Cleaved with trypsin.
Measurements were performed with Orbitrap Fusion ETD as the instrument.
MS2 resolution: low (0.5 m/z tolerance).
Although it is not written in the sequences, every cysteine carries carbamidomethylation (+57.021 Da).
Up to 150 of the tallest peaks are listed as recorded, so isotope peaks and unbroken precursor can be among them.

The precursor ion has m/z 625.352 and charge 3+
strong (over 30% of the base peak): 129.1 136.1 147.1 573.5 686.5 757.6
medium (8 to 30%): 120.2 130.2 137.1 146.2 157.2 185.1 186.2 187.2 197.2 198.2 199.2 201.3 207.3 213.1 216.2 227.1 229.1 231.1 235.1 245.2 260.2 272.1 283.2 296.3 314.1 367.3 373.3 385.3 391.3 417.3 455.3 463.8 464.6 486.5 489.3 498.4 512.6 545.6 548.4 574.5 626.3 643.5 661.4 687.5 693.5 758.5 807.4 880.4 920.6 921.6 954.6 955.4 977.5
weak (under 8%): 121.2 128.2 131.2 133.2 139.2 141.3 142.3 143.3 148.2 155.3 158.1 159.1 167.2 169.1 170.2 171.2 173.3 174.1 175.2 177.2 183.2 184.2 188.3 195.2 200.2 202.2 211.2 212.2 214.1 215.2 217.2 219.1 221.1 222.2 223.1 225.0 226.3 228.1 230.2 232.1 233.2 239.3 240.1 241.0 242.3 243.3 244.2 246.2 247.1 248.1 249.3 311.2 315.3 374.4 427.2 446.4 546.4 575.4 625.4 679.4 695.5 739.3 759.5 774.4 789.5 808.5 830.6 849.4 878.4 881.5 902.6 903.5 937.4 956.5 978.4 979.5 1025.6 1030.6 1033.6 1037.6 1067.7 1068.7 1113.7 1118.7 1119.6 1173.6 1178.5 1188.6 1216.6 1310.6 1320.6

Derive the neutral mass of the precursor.
The m/z less the proton mass (1.00728), all multiplied by 3, is 1873.034 Da.

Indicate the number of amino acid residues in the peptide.
A total of 16 residues.

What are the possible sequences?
{"SKGKYDQFYALSLILK": "99%"}

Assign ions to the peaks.
129.1 y1-H2O
136.1 imm. Y
757.6 y7
686.5 y6
573.5 y5
147.1 y1
260.2 y2
920.6 y8
245.2 a3
373.3 y3
216.2 b2
201.3 b4 2+
687.5 y6 isotope
574.5 y5 isotope
120.2 imm. F
661.4 b6-H2O
954.6 b8
807.4 b7
486.5 y4
199.2 b2-NH3
679.4 b6
374.4 y3 isotope
1067.7 y9
1068.7 y9 isotope
1188.6 b10